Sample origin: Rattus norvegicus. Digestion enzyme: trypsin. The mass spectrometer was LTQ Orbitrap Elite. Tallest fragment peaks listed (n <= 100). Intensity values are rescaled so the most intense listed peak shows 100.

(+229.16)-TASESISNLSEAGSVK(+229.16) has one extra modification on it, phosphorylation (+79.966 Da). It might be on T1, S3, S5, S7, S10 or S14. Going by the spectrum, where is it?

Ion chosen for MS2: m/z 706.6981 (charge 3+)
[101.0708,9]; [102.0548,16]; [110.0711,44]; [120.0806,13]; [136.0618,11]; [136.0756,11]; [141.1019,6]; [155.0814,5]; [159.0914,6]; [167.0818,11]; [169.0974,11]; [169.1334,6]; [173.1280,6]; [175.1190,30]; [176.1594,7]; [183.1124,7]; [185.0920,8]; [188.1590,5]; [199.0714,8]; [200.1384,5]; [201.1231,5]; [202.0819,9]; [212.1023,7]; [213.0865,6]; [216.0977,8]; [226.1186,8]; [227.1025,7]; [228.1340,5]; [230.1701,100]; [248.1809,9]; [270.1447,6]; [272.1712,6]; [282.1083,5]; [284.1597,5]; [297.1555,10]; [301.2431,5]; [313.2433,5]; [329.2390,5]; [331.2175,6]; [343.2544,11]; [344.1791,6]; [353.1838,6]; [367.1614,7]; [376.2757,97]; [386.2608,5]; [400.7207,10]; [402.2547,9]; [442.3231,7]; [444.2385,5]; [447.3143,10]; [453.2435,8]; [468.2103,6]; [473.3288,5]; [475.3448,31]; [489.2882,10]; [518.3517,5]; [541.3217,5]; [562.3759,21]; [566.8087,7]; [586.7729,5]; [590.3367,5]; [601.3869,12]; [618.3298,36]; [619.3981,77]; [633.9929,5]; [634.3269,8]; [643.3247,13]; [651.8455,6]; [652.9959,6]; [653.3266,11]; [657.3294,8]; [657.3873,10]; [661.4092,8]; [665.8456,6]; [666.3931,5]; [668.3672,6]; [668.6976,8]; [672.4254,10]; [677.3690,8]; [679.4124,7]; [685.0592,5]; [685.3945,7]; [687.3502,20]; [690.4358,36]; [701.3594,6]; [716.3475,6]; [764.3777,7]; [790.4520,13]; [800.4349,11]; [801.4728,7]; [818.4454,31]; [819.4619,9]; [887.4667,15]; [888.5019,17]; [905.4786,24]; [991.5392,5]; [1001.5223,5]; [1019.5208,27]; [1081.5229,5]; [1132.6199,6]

The site turns out to be S10: (+229.16)-TASESISNLS(+79.97)EAGSVK(+229.16). b7+ at 905.4786 and b8+ at 1019.5208 will fit S10 but will not fit S7. The site that agrees with y3+ at 562.3759, y4+ at 619.3981 and y5+ at 690.4358 is S10 and not S14. S10 accounts for b6+ at 818.4454, b7+ at 905.4786 and b8+ at 1019.5208, which S5 cannot do.

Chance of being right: 99%
Fragment annotation: whole tag (230.1701), y1+ (376.2757), y4+ (619.3981), b4+ (618.3298), y5+ (690.4358), b6+ (818.4454), y2+ (475.3448), b8+ (1019.5208), b7+ (905.4786), y3+ (562.3759), b5-H2O+ (687.3502), y7-H3PO4+ (888.5019), imm E (102.0548), b7-H2O+ (887.4667), a6+ (790.4520), y4-H2O+ (601.3869), b6-H2O+ (800.4349), y5-H2O+ (672.4254), b3+ (489.2882), internal SN (202.0819), b2+ (402.2547), internal AGS (216.0977), internal SI-H2O (183.1124), y6-H2O+ (801.4728), b1+ (331.2175), internal SI-CO (173.1280), a4+ (590.3367), internal NL-CO (200.1384), internal NL (228.1340), internal SI (201.1231)